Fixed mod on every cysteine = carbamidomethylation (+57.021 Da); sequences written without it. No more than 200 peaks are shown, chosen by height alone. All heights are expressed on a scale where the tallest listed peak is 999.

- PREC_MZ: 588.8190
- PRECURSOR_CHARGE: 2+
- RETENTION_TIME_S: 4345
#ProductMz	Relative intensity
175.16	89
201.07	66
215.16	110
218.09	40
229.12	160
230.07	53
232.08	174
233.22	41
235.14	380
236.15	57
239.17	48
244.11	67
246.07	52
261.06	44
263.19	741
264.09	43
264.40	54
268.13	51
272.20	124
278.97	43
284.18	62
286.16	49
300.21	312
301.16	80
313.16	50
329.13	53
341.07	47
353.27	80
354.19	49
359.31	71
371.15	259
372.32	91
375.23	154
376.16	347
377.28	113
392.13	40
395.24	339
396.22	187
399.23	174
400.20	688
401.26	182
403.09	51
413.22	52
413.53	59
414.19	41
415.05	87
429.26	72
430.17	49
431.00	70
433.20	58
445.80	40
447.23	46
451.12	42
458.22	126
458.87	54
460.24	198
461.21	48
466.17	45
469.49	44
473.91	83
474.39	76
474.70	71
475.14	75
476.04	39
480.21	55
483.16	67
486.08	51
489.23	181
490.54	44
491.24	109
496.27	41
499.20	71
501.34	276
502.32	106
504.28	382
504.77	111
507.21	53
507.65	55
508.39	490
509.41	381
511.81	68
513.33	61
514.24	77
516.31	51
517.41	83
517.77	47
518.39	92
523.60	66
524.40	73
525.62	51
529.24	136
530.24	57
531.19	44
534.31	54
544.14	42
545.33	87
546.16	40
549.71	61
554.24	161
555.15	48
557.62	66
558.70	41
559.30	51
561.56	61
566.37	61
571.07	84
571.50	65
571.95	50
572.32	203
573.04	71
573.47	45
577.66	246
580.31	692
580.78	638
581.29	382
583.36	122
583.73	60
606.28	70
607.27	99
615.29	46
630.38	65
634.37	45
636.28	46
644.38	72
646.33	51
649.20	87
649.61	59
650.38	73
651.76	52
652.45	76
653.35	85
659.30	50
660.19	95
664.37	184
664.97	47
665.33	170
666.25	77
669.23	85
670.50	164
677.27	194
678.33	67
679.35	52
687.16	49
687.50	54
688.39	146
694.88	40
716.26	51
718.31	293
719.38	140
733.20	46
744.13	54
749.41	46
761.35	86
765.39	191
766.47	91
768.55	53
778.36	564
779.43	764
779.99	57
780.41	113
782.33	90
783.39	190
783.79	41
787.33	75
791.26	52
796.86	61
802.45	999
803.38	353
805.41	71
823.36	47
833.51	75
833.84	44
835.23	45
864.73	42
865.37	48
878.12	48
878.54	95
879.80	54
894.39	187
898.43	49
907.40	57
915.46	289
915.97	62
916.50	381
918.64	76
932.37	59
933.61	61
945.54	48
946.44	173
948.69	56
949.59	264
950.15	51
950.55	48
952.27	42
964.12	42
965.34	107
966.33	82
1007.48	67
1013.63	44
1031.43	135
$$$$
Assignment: IDAVNGVLYGR [firm]
Chemical formula: C52H85N15O16; Monoisotopic mass: 1175.6299 Da; Error: -5.5 ppm; Explained intensity: 17%; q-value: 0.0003; Protein match: Eukaryotic translation initiation factor 5B (AB1Y20_020931, A0AB34JIY8)
Assignments:
| m/z | ion |
|---|---|
| 175.16 | y(1) |
| 232.08 | y(2) |
| 395.24 | y(3) |
| 508.39 | y(4) |
| 607.27 | y(5) |
| 664.37 | y(6) |
| 778.36 | y(7) |
| 229.12 | b(2) |
| 300.21 | b(3) |
| 399.23 | b(4) |
| 513.33 | b(5) |
| 669.23 | b(7) |
| 782.33 | b(8) |
| 945.54 | b(9) |
| 215.16 | y(2)-NH3 |
| 765.39 | b(8)-NH3 |
| 272.20 | a(3) |
| 580.78 | precursor-NH3^2+ |
| 766.47 | b(8)-NH3 isotope |

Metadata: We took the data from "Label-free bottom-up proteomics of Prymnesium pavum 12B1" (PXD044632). The sample comes from Prymnesium parvum. Sample details: strain: 12B1; material: lyophilized cell pellet; extract: tryptic peptides (urea/SDS lysate). Proteolysis was carried out with trypsin. Fragmentation by CID; spectra measured on Orbitrap Fusion. Fragment m/z values are accurate only to about 0.5.